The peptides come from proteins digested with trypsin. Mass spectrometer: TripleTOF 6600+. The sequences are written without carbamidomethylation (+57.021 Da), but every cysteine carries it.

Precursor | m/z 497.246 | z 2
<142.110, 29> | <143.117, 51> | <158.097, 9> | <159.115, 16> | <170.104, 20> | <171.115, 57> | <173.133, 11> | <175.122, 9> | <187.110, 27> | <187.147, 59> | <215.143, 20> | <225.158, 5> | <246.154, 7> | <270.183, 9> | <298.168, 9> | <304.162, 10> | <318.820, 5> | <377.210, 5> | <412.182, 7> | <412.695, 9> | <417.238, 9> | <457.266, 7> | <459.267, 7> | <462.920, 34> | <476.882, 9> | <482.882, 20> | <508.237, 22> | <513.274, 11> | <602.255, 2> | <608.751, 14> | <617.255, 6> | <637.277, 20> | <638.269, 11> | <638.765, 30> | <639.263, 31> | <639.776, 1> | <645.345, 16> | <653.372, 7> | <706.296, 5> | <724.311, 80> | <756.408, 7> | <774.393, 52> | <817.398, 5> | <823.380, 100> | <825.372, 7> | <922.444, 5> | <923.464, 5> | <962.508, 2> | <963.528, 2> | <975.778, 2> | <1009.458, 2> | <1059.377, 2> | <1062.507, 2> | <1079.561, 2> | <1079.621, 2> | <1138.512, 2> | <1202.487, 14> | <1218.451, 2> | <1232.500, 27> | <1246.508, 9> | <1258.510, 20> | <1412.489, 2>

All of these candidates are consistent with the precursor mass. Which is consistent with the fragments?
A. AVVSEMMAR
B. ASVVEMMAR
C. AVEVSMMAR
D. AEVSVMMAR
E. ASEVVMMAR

Option A. b and y ions that find a matching peak: 9 for A, 5 for B, 6 for C, 5 for D and 5 for E.

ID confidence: almost certain
Fragment assignments: 175.122 y1; 246.154 y2; 508.237 y4; 637.277 y5; 724.311 y6; 823.380 y7; 922.444 y8; 171.115 b2; 270.183 b3; 706.296 y6-H2O; 143.117 a2